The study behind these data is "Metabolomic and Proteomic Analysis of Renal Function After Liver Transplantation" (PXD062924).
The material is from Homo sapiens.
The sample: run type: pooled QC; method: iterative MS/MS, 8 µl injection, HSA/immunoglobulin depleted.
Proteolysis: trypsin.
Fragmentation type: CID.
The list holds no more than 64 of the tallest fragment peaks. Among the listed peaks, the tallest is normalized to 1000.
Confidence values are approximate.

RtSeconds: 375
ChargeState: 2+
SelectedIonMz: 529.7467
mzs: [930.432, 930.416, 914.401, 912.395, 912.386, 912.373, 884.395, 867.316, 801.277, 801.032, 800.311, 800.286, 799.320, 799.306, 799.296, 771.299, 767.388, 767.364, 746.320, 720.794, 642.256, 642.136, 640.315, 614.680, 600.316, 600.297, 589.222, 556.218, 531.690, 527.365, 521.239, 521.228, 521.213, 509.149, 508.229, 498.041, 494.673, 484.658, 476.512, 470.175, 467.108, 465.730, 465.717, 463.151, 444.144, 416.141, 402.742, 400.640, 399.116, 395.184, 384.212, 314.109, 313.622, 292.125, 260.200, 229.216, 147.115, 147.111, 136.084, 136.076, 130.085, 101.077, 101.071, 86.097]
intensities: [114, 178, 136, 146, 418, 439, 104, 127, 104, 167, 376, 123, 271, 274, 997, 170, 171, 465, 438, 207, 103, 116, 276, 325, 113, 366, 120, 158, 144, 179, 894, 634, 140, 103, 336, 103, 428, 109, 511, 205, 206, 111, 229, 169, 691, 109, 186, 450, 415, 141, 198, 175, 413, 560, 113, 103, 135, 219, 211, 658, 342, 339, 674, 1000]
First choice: GAYQNNEIK plus a sodium ion in place of a proton (+21.982 Da), site not determined
Confidence: good
Protein match: Apolipoprotein B-100 (APOB, P04114); Protein positions: 1829-1837; Species: Homo sapiens
Fragment ions: L/I immonium = 86.10, a2 = 101.07, y1-NH3 = 130.09, Y immonium = 136.08, y1 = 147.11, y2 = 260.20, b3 = 292.13, y7^2 = 465.72, y4-NH3 = 508.23, parent-NH3^2 = 521.24, y6 = 767.36, a7 = 771.30, b7 = 799.30, b8 = 912.39, y7 = 930.43